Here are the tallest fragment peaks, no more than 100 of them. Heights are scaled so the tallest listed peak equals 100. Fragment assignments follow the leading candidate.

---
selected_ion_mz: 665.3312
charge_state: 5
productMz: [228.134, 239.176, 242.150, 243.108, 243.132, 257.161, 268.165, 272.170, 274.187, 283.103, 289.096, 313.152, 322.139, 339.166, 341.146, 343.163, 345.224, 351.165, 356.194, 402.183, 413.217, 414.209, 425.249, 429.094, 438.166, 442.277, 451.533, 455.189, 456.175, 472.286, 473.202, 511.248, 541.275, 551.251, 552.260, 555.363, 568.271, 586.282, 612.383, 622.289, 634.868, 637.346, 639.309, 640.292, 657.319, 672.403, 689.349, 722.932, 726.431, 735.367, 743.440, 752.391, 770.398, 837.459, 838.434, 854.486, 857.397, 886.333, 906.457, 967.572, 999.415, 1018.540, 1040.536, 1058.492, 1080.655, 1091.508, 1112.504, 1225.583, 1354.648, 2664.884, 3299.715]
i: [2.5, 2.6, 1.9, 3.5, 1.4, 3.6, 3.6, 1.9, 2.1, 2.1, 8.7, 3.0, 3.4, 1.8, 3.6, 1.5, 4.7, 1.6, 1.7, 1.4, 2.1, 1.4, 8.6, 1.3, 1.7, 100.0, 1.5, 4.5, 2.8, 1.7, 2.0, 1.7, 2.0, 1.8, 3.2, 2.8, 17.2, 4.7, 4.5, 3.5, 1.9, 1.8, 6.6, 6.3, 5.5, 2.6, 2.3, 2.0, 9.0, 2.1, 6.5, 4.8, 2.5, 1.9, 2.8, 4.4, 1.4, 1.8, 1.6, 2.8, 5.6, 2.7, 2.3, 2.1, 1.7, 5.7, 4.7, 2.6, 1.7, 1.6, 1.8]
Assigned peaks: y2 (274.19), y3 (345.22), y4 (442.28), y5 (555.36), y6 (612.38), y7 (726.43), y8 (854.49), y9 (967.57), y10 (1080.66), y13^2 (722.93), b5 (473.20), b6 (586.28), b7 (657.32), b8 (770.40), b10 (1058.49), y2-17 (257.16), y4-17 (425.25), y8-17 (837.46), b4-18 (341.15), b5-18 (455.19), b5-17 (456.18), b6-18 (568.27), b7-18 (639.31), b7-17 (640.29), b8-18 (752.39), int NL (228.13), int LQ (242.15), int QN (243.11), int GLP (268.17), int C(cam)Q (289.10), int LQN (356.19), int IC(cam)Q (402.18), int LQNG (413.22)
What it could be: {"ETGANLAIC(cam)QWGFDDEANHLLLQNGLPAVR": 0.99}
Modified residues: carbamidomethylation on C9
Calculated monoisotopic mass: 3321.6201 Da
Precursor error: -0.1 ppm
Bonds covered: 15 of 29
Taxon: Mus musculus
Observed mass: 3321.620 Da

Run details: The sample comes from Mus musculus. Sample conditions: material: testis; genotype: wild type; extract: PDCD5 immunoprecipitate. Cleaved with trypsin. Acquisition was done on Q Exactive Plus. Charge deconvolution was applied to those fragments whose charge was readable.